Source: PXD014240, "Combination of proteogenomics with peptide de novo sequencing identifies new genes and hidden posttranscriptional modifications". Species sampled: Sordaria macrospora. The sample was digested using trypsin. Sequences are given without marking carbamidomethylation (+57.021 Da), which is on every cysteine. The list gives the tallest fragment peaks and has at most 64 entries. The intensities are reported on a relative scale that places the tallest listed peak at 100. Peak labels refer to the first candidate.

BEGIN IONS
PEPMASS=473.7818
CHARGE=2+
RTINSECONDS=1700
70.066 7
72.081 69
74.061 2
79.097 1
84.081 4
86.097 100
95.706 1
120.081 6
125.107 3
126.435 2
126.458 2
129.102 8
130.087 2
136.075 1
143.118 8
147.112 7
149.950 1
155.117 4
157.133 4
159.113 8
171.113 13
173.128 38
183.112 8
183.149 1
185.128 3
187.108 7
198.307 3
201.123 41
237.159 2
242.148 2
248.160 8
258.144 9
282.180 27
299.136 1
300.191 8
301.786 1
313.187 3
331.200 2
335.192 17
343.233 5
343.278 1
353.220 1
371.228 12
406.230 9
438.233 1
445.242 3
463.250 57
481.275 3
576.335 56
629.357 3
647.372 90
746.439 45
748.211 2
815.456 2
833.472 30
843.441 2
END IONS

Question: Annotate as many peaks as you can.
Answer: 72.081 (immonium V) | 74.061 (immonium T) | 84.081 (immonium K-NH3) | 86.097 (immonium L/I) | 129.102 (y1-H2O) | 130.087 (y1-NH3) | 143.118 (int(VA-CO)) | 147.112 (y1) | 157.133 (int(AI-CO)) | 159.113 (int(SV-CO)) | 171.113 (int(VA)) | 173.128 (a2) | 183.112 (b2-H2O) | 185.128 (int(AI)) | 187.108 (int(SV)) | 201.123 (b2) | 242.148 (int(AIG)) | 248.160 (y2) | 258.144 (int(SVA)) | 282.180 (b3-H2O) | 300.191 (b3) | 313.187 (int(AIGA)) | 335.192 (y3) | 343.233 (a4) | 353.220 (b4-H2O) | 371.228 (b4) | 406.230 (y4) | 445.242 (y5-H2O) | 463.250 (y5) | 576.335 (y6) | 629.357 (y7-H2O) | 647.372 (y7) | 746.439 (y8) | 815.456 (y9-H2O) | 833.472 (y9)

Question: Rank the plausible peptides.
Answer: LSVAIGASTK
Confidence: very high, 99%
Could also be: nothing close

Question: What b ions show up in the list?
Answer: b2, b3 and b4.

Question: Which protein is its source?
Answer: APP protein (app, Q50JB7), residues 42 to 51.

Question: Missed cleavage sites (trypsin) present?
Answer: The peptide contains none.

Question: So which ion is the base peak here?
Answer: m/z 86.097: immonium L/I, the immonium ion of leucine or isoleucine.